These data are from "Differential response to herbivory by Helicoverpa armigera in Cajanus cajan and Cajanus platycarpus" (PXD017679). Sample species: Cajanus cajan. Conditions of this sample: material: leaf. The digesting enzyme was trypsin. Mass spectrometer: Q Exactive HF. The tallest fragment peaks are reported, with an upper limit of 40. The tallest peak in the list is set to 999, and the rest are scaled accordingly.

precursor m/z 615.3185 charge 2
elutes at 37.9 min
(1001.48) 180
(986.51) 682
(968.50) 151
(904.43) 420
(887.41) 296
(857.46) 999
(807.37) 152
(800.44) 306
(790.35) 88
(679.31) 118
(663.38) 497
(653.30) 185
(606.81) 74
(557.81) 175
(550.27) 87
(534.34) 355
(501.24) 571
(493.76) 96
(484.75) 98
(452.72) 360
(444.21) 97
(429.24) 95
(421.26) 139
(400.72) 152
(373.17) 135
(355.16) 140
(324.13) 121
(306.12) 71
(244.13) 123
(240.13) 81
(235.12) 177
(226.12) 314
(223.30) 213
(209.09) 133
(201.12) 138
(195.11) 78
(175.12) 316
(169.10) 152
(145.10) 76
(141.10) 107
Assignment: DKEGHELFVR
Estimated probability: 99%
Competing matches: none
Formula: C54H84N16O17
Calculated mass: 1228.6200 Da
Explained intensity: 58%
Bonds covered: 8 of 9
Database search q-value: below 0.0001
Protein: Photosystem II CP47 reaction center protein (psbB, A0A1D8DAV3)
Measured neutral mass: 1228.622 Da
Residues whose order the peaks leave open: F8-V9
Explained peaks: 175.12: y1, 421.26: y3, 534.34: y4, 663.38: y5, 800.44: y6, 400.72: y6(2+), 857.46: y7, 429.24: y7(2+), 986.51: y8, 493.76: y8(2+), 557.81: y9(2+), 244.13: b2, 373.17: b3, 968.50: y8-H2O, 484.75: y8-H2O(2+), 226.12: b2-H2O, 355.16: b3-H2O, 606.81: parent-NH3(2+), 306.12: internal EGH-H2O, 324.13: internal EGH